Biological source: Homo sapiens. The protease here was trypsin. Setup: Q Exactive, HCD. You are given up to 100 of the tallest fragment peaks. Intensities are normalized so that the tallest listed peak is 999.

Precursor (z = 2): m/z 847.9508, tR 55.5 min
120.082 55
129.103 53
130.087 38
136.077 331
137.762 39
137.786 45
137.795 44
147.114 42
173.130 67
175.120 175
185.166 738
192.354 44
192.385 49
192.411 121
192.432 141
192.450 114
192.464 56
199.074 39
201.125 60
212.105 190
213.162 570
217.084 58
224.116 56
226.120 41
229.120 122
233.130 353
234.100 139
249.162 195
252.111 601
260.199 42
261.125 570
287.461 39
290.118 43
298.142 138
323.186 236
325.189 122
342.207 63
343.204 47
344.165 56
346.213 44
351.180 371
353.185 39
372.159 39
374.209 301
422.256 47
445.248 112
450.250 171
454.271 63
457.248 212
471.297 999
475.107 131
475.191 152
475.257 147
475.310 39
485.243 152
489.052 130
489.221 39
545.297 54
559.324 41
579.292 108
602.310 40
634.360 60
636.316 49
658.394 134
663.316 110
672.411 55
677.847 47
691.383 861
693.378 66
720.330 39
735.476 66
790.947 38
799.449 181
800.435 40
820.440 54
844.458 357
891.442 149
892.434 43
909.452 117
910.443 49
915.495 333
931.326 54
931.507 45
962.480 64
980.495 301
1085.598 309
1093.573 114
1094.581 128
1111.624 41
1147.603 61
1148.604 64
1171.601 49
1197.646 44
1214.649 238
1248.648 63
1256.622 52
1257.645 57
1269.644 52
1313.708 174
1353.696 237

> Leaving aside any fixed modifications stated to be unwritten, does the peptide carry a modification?
Yes, it is modified: dioxidation on W8.

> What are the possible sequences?
IVEPYIAW[+31.9898]GYPNLK
Estimated probability: 90%

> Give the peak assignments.
129.103 (y1-18), 130.087 (y1-17), 136.077 (Imm-Y), 147.114 (y1), 185.166 (a2), 213.162 (b2), 260.199 (y2), 325.189 (int(PNL)), 342.207 (b3), 374.209 (int(PYI)), 445.248 (int(PYIA)), 454.271 (y4-17), 471.297 (y4), 634.360 (y5), 663.316 (int(PYIAW[+31.9898])), 691.383 (y6), 892.434 (y7-17), 909.452 (y7), 980.495 (y8), 1093.573 (y9), 1094.581 (y9 isotope), 1353.696 (y11)